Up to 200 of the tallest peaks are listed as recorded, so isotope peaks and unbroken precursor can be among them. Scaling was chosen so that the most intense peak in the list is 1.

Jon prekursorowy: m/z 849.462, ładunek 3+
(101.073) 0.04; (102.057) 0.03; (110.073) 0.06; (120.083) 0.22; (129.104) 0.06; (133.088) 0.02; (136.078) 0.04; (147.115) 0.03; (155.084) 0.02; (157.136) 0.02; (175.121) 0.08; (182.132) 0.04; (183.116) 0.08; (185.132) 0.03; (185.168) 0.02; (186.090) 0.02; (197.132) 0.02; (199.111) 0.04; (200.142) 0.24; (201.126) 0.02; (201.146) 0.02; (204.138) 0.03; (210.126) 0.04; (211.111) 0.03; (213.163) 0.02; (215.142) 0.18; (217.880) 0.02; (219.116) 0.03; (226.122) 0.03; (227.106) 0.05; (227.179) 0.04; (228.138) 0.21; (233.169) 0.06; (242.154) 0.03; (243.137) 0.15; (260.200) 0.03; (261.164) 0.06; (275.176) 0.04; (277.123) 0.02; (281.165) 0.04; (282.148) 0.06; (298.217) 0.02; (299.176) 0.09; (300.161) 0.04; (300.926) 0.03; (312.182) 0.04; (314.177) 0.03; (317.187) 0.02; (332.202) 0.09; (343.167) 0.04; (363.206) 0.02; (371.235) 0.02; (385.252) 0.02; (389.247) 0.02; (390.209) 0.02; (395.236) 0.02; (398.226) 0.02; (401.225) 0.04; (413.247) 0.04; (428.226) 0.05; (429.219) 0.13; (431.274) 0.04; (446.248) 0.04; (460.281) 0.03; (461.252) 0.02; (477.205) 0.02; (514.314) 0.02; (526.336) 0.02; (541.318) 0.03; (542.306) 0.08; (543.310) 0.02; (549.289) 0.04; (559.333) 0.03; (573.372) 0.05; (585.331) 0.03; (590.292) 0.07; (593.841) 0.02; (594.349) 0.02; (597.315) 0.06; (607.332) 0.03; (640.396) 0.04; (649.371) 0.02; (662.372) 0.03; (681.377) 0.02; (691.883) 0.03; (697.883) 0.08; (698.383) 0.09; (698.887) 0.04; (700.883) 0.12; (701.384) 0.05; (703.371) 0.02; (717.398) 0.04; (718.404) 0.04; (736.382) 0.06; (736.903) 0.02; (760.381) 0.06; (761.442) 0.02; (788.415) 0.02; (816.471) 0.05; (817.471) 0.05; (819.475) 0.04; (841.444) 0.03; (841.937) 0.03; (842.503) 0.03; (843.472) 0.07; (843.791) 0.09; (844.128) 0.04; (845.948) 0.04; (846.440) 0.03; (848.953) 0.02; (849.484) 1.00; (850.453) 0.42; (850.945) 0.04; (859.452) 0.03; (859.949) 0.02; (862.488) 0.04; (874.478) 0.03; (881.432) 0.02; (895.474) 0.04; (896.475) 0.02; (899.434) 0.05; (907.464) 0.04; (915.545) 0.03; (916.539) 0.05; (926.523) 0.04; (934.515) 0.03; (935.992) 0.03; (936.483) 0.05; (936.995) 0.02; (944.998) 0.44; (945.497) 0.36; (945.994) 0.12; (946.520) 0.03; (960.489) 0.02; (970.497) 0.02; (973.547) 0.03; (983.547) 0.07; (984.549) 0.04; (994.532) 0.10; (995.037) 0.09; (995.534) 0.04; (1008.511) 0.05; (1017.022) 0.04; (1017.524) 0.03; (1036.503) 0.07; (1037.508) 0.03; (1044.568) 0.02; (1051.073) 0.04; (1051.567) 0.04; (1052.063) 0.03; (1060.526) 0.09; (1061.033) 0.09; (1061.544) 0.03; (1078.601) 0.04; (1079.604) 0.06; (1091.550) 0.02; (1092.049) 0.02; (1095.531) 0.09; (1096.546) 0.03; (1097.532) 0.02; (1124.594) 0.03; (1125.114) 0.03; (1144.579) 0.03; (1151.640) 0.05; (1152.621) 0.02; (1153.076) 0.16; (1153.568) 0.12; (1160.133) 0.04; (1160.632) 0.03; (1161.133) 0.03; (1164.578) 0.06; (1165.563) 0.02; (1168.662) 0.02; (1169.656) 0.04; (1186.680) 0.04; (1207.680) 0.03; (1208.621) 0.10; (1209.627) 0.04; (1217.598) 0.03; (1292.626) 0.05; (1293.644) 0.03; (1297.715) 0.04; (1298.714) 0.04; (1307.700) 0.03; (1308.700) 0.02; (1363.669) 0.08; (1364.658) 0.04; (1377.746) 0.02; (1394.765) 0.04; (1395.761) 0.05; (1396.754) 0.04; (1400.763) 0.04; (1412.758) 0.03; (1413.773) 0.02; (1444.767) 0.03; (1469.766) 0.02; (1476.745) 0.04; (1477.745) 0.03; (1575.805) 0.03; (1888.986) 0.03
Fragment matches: 175.121 (y(1) +R), 607.332 (y(5)), 736.382 (y(6) +E), 899.434 (y(7) +Y), 1036.503 (y(8) +H), 1292.626 (y(10) +QQ), 1363.669 (y(11) +A), 1476.745 (y(12) +L), 845.948 (y(14)^2+ +TI), 1888.986 (y(16) +PT), 944.998 (y(16)^2+), 994.532 (y(17)^2+ +V), 1051.073 (y(18)^2+ +L), 1160.133 (y(20)^2+ +AF), 228.138 (b(2) +QV), 299.176 (b(3) +A), 446.248 (b(4) +F), 559.333 (b(5) +L), 881.432 (y(7)-18), 935.992 (y(16)-18^2+), 936.483 (y(16)-17^2+), 210.126 (b(2)-18), 211.111 (b(2)-17), 281.165 (b(3)-18), 282.148 (b(3)-17), 429.219 (b(4)-17), 541.318 (b(5)-18), 542.306 (b(5)-17), 640.396 (b(6)-18), 101.073 (a(1)), 200.142 (a(2)), 843.791 (precursor-17^3+), 157.136 (int. LA-28), 183.116 (int. IS-18), 185.132 (int. LA), 185.168 (int. LV-28), 197.132 (int. VP), 199.111 (int. PT), 201.126 (int. IS), 213.163 (int. LV), 215.142 (int. TI), 219.116 (int. AF), 227.179 (int. IL), 233.169 (int. FL-28), 261.164 (int. FL), 298.217 (int. ILA), 332.202 (int. AFL), 413.247 (int. PTTI), 431.274 (int. VAFL), 102.057 (immonium E), 110.073 (immonium H), 120.083 (immonium F), 136.078 (immonium Y), 201.146 (a(2) isotope), 543.310 (b(5)-17 isotope), 844.128 (precursor-17^3+ isotope), 945.497 (y(16)^2+ isotope), 945.994 (y(16)^2+ 2nd isotope), 995.037 (y(17)^2+ isotope), 995.534 (y(17)^2+ 2nd isotope), 1037.508 (y(8) isotope), 1051.567 (y(18)^2+ isotope), 1052.063 (y(18)^2+ 2nd isotope), 1160.632 (y(20)^2+ isotope), 1161.133 (y(20)^2+ 2nd isotope), 1477.745 (y(12) isotope)
ID: QVAFLVPTTILAQQHYETMISR, probability 99%
PTMs: none; Formula: C115H184N30O33S; Matched intensity: 41%; Cleavages seen: 14 of 21; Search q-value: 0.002; Protein: Transcription-repair-coupling factor (mfd, A0A2X0SDE7); Location: 675-696; Stretches of unproven order: Q1-V2, P7-T8, T9-I10, T18-S21
Looks chimeric with: LEGQSNETIMHVLSTFYGVEHR (3+), giving 243.137 (b(2)), 300.161 (b(3)), 312.182 (y(2)), 597.315 (y(5)), 760.381 (y(6)), 1008.511 (y(8)), 1095.531 (y(9)), 1208.621 (y(10)), 1307.700 (y(11)), 1575.805 (y(13))

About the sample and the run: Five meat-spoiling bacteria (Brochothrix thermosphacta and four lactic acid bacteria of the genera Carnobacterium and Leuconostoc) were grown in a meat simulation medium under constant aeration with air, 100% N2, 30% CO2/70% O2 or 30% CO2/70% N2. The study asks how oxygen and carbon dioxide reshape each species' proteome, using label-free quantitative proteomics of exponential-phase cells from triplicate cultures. The sample: material: bacterial cells; medium: meat simulation medium; time: exponential growth phase. Enzyme used for proteolysis: trypsin. Precursors were fragmented using HCD; instrument: Q Exactive HF-X.